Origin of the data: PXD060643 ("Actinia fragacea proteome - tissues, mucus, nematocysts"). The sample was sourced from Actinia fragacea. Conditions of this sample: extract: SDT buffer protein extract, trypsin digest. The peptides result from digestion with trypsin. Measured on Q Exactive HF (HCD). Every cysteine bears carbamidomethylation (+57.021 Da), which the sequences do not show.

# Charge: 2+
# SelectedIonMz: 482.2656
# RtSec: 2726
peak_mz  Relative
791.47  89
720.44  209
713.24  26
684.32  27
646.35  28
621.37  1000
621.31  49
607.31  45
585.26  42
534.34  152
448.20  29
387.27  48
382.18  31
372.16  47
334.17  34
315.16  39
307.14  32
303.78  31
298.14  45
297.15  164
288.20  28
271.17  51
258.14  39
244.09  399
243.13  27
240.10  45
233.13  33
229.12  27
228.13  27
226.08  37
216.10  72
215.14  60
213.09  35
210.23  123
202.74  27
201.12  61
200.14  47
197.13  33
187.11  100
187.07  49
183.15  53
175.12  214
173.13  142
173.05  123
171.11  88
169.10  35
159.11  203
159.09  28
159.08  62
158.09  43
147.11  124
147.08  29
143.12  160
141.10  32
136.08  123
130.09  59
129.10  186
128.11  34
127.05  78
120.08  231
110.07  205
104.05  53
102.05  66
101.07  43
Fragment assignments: 120.08 immonium F | 143.12 int. AV-CO | 158.09 y1-NH3 | 159.08 int. DA-CO | 159.11 int. VS-CO | 169.10 int. VS-H2O | 171.11 int. AV | 173.05 b2 | 175.12 y1 | 187.07 int. DA | 187.11 int. VS | 216.10 a3 | 226.08 b3-H2O | 244.09 b3 | 258.14 int. AVS | 271.17 y2-NH3 | 288.20 y2 | 334.17 int. VSF | 387.27 y3 | 534.34 y4 | 621.37 y5 | 720.44 y6 | 791.47 y7
ID: GDAVSFVLR (confidence 99%)
Mods: none
Formula: C43H70N12O13
Error: -2.0 ppm
Share of listed intensity explained: 59%
Bond coverage: 7 of 8
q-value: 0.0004
Observed mass: 962.517 Da
Order not fixed by the main ion series: G1-D2